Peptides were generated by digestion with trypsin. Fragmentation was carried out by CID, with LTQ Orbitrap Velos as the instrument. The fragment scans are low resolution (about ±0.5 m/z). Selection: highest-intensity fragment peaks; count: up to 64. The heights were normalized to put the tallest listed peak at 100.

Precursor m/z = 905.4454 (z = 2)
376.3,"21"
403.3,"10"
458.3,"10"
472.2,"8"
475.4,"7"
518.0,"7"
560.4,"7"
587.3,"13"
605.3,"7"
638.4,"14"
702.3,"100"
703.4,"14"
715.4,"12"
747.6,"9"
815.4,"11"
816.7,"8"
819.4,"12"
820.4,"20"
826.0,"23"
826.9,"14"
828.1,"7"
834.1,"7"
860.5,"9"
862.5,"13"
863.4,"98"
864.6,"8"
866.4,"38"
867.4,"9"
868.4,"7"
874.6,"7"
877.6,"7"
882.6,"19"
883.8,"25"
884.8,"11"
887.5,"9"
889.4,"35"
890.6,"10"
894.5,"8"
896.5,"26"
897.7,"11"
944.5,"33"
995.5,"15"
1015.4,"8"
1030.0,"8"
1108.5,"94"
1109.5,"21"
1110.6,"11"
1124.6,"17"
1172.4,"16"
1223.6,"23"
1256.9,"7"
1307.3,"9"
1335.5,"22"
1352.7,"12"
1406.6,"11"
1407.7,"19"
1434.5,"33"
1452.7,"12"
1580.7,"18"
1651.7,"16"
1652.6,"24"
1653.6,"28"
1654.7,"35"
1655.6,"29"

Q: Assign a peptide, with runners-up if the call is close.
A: (+229.16)-C(+125.05)EDLEC(+125.05)YVK(+229.16)
Match confidence: almost certain

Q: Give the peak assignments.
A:
| m/z | ion |
|---|---|
| 376.3 | y1 |
| 458.3 | y2-NH3 or b1 |
| 475.4 | y2 |
| 587.3 | b2 |
| 638.4 | y3 |
| 702.3 | b3 |
| 703.4 | b3 isotope |
| 815.4 | b4 |
| 866.4 | y4 |
| 867.4 | y4 isotope |
| 896.5 | p-H2O 2+ |
| 944.5 | b5 |
| 995.5 | y5 |
| 1108.5 | y6 |
| 1109.5 | y6 isotope |
| 1172.4 | b6 |
| 1223.6 | y7 |
| 1335.5 | b7 |
| 1352.7 | y8 |
| 1406.6 | a8 |
| 1434.5 | b8 |